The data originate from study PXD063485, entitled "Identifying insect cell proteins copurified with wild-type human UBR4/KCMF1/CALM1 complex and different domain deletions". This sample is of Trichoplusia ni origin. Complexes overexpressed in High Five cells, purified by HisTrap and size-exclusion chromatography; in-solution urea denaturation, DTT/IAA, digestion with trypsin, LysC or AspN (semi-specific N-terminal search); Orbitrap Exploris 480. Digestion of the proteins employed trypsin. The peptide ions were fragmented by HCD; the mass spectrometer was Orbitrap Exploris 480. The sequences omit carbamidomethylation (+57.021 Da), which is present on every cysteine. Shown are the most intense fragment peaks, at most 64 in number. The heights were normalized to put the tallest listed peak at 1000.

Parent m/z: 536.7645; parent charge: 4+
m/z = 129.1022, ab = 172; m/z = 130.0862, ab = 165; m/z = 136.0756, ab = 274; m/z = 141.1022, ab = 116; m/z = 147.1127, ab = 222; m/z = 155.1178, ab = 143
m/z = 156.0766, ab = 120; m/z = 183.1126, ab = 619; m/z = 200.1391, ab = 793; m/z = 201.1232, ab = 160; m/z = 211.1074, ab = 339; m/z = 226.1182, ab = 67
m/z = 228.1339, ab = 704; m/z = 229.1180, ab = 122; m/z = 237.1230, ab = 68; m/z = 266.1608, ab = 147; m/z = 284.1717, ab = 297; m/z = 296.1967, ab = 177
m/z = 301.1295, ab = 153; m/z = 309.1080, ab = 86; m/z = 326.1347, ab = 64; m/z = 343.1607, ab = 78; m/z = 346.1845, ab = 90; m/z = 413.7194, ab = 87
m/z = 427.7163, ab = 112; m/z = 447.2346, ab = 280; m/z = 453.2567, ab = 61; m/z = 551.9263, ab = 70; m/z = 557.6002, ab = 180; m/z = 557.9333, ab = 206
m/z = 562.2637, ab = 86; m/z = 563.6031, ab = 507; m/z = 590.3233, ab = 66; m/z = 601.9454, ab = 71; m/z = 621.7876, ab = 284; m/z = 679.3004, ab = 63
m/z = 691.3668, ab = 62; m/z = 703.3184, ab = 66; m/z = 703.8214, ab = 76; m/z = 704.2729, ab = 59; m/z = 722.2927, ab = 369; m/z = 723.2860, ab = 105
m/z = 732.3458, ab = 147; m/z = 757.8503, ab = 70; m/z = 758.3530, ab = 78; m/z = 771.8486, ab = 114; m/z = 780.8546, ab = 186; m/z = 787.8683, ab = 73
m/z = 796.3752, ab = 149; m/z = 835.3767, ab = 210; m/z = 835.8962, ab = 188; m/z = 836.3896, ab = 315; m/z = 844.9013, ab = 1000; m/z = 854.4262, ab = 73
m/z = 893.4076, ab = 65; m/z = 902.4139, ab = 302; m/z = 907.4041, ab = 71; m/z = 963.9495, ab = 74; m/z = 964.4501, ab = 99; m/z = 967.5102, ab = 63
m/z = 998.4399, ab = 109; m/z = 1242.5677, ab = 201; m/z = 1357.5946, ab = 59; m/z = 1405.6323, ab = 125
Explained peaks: 129.10: y1-H2O, 130.09: y1-NH3, 136.08: immonium Y, 147.11: y1, 200.14: a2, 201.12: int. ID-CO, 211.11: b2-NH3, 226.12: int. PQ, 228.13: b2, 229.12: int. ID, 266.16: y2-H2O, 284.17: y2, 301.13: int. YH, 343.16: int. NID, 447.23: y3, 453.26: int. PQAR, 562.26: y4, 563.60: y13³⁺, 601.95: y14³⁺, 691.37: int. PQARHT, 722.29: y5, 732.35: y11²⁺, 787.87: y12-NH3²⁺, 796.38: y12²⁺, 835.38: y6, 835.90: y13-H2O²⁺, 836.39: y13-NH3²⁺, 844.90: y13²⁺, 893.41: y14-H2O²⁺, 902.41: y14²⁺, 998.44: y7
Assignment: LNIDPQARHTYICDYHK, probability 99%
Modifications: only the fixed ones | Chemical formula: C94H142N28O28S | Precursor error: +0.9 ppm | Matched intensity: 65% | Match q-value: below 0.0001 | Organism: Trichoplusia ni | Precursor neutral mass: 2143.029 Da | Stretches of unproven order: L1-N2, A7-T10